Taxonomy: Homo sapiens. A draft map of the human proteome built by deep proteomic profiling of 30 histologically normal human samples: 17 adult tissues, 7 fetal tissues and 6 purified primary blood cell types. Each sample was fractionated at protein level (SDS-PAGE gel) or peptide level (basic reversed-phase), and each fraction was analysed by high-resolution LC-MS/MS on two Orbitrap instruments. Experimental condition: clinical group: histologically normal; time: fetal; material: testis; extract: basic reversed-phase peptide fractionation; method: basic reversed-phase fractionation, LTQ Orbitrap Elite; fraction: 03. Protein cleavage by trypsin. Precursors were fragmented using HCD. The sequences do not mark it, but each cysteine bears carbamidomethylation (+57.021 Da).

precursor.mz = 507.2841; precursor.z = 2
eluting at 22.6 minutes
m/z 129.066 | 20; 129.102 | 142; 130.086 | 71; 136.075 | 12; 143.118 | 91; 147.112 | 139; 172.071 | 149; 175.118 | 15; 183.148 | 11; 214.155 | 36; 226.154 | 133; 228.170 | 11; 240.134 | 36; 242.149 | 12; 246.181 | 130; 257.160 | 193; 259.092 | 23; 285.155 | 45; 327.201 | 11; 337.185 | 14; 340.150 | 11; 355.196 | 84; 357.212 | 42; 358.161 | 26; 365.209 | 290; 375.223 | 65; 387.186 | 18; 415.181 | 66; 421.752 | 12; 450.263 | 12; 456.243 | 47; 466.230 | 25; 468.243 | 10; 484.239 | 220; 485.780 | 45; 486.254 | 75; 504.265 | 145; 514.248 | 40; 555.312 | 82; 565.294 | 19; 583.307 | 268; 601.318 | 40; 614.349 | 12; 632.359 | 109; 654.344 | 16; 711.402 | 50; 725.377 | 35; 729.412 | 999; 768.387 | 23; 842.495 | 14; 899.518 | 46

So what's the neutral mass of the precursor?
In daltons, 1012.554, from (m/z − 1.00728) × 2.

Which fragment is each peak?
129.102 (y1-H2O), 130.086 (y1-NH3), 147.112 (y1), 172.071 (b2), 226.154 (internal-PK), 228.170 (y2-H2O), 246.181 (y2), 257.160 (a3), 259.092 (internal-EE), 285.155 (b3), 337.185 (internal-PKE-H2O), 340.150 (internal-EEV-H2O), 355.196 (internal-PKE), 357.212 (y3-H2O), 358.161 (internal-EEV), 365.209 (y6(2+)), 375.223 (y3), 387.186 (internal-KEE), 421.752 (y7(2+)), 450.263 (y8(2+)), 484.239 (internal-PKEE), 486.254 (y4-H2O), 504.265 (y4), 583.307 (internal-PKEEV), 614.349 (y5-H2O), 632.359 (y5), 711.402 (y6-H2O), 729.412 (y6), 768.387 (b7), 842.495 (y7), 899.518 (y8)

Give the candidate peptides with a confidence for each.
{"[+43.0058]-AGIPKEEVK": "very strong"}

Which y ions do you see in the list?
y1, y2, y3, y4, y5, y6, y7 and y8.

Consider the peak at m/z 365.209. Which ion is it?
mz=365.209; ion=y6(2+); description=the last 6 residues (PKEEVK), charge 2+